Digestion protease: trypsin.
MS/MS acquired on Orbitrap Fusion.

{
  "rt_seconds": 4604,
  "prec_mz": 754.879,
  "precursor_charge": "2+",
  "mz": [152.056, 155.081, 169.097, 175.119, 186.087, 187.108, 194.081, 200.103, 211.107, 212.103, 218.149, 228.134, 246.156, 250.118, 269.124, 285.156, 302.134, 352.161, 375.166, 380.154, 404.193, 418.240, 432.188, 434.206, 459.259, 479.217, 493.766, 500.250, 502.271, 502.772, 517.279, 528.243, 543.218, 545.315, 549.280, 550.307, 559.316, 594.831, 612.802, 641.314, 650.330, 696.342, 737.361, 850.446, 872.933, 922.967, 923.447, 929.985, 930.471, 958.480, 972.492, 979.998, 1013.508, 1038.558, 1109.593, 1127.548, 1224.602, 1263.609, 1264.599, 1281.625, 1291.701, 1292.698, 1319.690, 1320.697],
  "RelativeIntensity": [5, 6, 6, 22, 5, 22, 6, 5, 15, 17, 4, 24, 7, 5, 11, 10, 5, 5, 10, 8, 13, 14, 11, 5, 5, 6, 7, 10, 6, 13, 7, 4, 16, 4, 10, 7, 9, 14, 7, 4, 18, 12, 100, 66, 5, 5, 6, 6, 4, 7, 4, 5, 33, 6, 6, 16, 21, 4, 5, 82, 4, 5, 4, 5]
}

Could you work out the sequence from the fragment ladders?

Precursor m/z 754.879, charge 2+, neutral mass 1507.743 Da.

y ions in order from the C-terminus, measured from water plus a proton (19.018):
y1 175.119: +156.101 = R
y? 418.240: +243.121 = possibly D + K, or R + S (order not shown)
y? 549.280: +131.040 = M
y? 650.330: +101.050 = T
y? 737.361: +87.031 = S
y? 850.446: +113.085 = L/I
y? 1013.508: +163.062 = Y
y? 1127.548: +114.040 = N
y? 1224.602: +97.054 = P
y? 1281.625: +57.023 = G
How far from the last y ion to MH+? 227.13 = possibly A + R, or L/I + N, or Q + V (order not shown)

b series, read from the N-terminus, starting from a proton (1.007):
b2 228.134: +227.127 = possibly A + R, or L/I + N, or Q + V (order not shown)
b3 285.156: +57.022 = G

Together the steps give <227.127>GPNYLSTM<243.121>R, with each open stretch written as its mass. L is written for L/I.

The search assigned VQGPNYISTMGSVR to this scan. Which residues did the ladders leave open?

- VQ: calculated 227.127, observed 227.127
- GSV: calculated 243.122, observed 243.121
Peptide mass: 1507.745 Da (calculated).

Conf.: 0.99
Peak assignments: int GP (155.081), int SV-H2O (169.097), y1 (175.119), int QG (186.087), int SV (187.108), b2-NH3 (211.107), int PN (212.103), b2 (228.134), int GPN (269.124), b3 (285.156), int PNY (375.166), y4 (418.240), int GPNY (432.188), y5 (549.280), y11²⁺ (612.802), y12²⁺ (641.314), y6 (650.330), y13-H2O²⁺ (696.342), y7 (737.361), y8 (850.446), y9 (1013.508), y10 (1127.548), y11 (1224.602), y12-H2O (1263.609), y12-NH3 (1264.599), y12 (1281.625)